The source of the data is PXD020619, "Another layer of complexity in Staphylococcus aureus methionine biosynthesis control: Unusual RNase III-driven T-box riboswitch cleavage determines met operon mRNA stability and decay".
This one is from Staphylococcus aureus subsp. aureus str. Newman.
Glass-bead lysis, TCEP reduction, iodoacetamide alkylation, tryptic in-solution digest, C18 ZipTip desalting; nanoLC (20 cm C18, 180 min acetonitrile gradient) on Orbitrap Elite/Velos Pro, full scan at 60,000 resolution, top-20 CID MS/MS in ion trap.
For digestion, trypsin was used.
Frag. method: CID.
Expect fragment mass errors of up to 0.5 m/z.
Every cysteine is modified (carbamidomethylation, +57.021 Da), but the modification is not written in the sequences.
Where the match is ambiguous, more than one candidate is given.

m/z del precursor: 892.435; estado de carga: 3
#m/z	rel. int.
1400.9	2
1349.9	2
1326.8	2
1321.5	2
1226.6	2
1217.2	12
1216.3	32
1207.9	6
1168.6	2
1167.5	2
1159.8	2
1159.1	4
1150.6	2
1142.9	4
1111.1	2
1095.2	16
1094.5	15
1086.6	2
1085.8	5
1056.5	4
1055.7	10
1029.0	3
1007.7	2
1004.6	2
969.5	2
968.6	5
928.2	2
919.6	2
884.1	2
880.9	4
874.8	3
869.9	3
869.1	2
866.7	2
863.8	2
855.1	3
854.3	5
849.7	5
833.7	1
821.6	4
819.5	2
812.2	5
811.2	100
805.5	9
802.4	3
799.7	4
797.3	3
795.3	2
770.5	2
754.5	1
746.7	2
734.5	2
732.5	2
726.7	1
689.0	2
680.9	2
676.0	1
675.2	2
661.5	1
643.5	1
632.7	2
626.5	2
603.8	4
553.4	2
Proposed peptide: IMPNTNAQVGHSVTGISFSNNFDPK
Estimated confidence: 90%
Molecular formula: C116H179N33O38S
Bonds covered: 6 of 24
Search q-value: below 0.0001
Assigned peaks:
811.2  b16(2+)
1216.3  y23(2+)
1055.7  y9
805.5  y23-18(3+) or y23-17(3+)
1085.8  b21(2+)
968.6  y8
821.6  y7
1168.6  y10
969.5  y8+i